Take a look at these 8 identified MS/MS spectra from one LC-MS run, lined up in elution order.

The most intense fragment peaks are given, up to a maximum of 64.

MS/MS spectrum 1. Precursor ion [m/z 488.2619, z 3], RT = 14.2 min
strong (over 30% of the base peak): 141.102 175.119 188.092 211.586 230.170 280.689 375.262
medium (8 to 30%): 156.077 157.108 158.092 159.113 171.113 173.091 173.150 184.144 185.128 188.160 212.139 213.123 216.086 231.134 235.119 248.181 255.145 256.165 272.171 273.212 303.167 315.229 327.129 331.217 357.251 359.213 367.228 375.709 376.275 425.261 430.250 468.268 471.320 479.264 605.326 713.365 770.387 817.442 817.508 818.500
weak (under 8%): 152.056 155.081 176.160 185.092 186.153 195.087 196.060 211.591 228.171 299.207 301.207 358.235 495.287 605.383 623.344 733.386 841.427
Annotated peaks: cleaved tag 230.17; y1 175.12; b1 359.21; b2 430.25; y4-NH3 468.27; b6 770.39; y5-NH3 2+ 303.17; y2 272.17; y1-NH3 158.09; b5 713.37; a1 331.22; y2-NH3 255.15; y5-NH3 605.33; y1-H2O 157.11; y7 2+ 375.71; b7 841.43; y7-NH3 733.39
Sequence: (+229.16)-EAGPEGAHGRPR 0.99

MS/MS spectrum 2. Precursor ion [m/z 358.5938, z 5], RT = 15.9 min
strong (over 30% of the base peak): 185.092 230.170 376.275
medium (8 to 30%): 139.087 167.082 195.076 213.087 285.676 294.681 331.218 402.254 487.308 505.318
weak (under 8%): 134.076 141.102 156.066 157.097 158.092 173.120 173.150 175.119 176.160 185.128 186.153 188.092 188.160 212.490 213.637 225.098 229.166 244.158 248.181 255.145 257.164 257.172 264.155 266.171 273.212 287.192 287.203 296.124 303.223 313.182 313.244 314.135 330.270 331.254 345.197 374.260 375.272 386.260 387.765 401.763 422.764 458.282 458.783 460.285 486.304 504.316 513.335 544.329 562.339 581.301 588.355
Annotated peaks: y1 376.28; cleaved tag 230.17; b1 331.22; b2 402.25; y2 513.34; a1 303.22; a2 374.26; internal EPS-H2O 296.12; y8 2+ 581.30; internal EPS 314.14; y2 2+ 257.17
Sequence: (+229.16)-TAEPSEAHSHHK(+229.16) 0.90

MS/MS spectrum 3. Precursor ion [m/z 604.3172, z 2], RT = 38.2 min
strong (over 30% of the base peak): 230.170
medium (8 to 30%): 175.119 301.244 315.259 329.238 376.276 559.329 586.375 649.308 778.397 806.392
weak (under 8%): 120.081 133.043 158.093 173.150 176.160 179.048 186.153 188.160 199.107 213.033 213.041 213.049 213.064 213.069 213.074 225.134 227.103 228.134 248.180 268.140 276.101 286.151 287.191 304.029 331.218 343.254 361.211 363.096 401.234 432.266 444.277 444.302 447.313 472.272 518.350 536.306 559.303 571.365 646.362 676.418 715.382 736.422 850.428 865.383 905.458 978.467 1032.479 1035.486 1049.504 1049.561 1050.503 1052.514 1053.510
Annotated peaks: cleaved tag 230.17; y5 649.31; y1 175.12; b3 559.33; a1 315.26; b5 806.39; a5 778.40; b1 343.25; b4 646.36; y2-NH3 286.15; C(cam) immonium 133.04; y7 865.38; b2 444.30; y1-NH3 158.09; b6 905.46; internal DSC(+57.02) 363.10
Sequence: (+229.16)-LTDSC(+57.02)VQR 0.99

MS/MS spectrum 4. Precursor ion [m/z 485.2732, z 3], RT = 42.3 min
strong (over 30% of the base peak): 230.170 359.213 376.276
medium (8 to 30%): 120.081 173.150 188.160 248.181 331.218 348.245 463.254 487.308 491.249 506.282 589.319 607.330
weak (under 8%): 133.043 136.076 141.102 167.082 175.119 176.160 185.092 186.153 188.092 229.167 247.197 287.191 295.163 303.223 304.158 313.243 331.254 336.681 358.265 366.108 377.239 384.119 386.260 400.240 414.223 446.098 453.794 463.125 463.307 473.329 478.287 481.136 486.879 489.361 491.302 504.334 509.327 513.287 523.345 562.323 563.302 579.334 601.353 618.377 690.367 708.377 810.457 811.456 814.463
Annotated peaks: cleaved tag 230.17; y1 376.28; b1 359.21; a1 331.22; b2 506.28; F immonium 120.08; b3 607.33; b3-H2O 589.32; y2-NH3 487.31; a2 478.29; y2 504.33; y3-NH3 601.35; y3 618.38; b4-H2O 690.37; b4 708.38; a3 579.33; y1-H2O 358.27
Sequence: (+229.16)-EFTTQNQK(+229.16) 0.99

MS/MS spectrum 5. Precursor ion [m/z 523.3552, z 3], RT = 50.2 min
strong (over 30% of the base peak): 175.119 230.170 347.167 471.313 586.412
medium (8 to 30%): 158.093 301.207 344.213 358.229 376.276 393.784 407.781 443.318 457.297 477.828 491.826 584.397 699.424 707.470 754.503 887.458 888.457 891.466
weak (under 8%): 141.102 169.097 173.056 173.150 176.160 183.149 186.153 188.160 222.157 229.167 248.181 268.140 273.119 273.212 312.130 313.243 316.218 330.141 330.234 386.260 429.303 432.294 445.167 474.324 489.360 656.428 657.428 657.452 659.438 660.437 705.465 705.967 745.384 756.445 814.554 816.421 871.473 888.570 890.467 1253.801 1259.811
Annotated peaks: cleaved tag 230.17; y3 586.41; y1 376.28; y5 754.50; b1 344.21; b3 2+ 407.78; b2 457.30; b5 2+ 491.83; a2 429.30; y2 489.36; y4 657.45; a1 316.22; b3 814.55
Sequence: (+229.16)-NLK(+229.16)PAPIK(+229.16) 0.99

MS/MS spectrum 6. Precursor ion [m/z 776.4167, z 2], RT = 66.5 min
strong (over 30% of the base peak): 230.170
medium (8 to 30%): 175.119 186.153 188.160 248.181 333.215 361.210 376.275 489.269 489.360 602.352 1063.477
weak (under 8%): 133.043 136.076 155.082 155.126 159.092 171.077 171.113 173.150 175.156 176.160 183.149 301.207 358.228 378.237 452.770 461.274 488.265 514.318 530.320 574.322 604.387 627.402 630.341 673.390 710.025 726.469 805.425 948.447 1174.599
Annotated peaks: cleaved tag 230.17; y1 376.28; b2 489.27; y2 489.36; b1 361.21; a1 333.22; b3 602.35; b7 1063.48; b4 673.39; y3 604.39; a2 461.27; b6 948.45; y8-NH3 1174.60; C(cam) immonium 133.04
Sequence: (+229.16)-MQLAC(+57.02)DDLK(+229.16) 0.99

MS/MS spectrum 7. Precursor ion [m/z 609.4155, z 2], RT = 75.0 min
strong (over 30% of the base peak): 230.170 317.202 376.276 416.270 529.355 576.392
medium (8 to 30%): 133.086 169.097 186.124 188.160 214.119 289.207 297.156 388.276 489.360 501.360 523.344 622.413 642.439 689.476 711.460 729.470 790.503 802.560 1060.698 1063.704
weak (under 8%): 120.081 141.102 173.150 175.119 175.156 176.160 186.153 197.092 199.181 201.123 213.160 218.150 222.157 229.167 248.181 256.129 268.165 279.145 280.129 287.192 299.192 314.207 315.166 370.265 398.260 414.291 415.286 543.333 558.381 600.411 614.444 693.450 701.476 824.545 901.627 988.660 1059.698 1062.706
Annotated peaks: cleaved tag 230.17; b3 529.36; b2 416.27; b1 317.20; y1 376.28; y3 576.39; b4 642.44; a2 388.28; b5 729.47; y4 689.48; y2 489.36; a1 289.21; y5 802.56; a3 501.36; b5-H2O 711.46; a4 614.44; b2-H2O 398.26; b6-H2O 824.55; y6 901.63; internal IS 201.12; internal VL 213.16; internal LIS 314.21; a5 701.48; y3-H2O 558.38; precursor-H2O 2+ 600.41
Sequence: (+229.16)-SVLISLK(+229.16) 0.99

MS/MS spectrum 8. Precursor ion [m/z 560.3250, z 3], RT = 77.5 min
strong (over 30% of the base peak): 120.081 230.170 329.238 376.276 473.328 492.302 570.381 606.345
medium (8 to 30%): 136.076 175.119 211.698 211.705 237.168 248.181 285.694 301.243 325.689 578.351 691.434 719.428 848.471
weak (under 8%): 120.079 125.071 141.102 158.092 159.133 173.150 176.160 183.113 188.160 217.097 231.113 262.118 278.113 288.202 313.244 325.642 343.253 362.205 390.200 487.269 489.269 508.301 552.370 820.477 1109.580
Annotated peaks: y2 473.33; cleaved tag 230.17; b3 606.35; y1 376.28; F immonium 120.08; b1 329.24; y3 570.38; b2 492.30; b5 848.47; b4 719.43; a1 301.24; a4 691.43; y3 2+ 285.69; Y immonium 136.08; a3 578.35; y2 2+ 237.17; internal IEF 390.20; a5 820.48; b7 1109.58; internal YN 278.11; y3-H2O 552.37; internal FN 262.12
Sequence: (+229.16)-VYNIEFNPPK(+229.16) 0.99

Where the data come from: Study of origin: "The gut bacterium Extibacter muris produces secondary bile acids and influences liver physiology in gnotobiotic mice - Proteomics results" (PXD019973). Species sampled: Mus musculus. Experimental condition: material: liver. enzyme=trypsin. Data were collected on Q Exactive HF.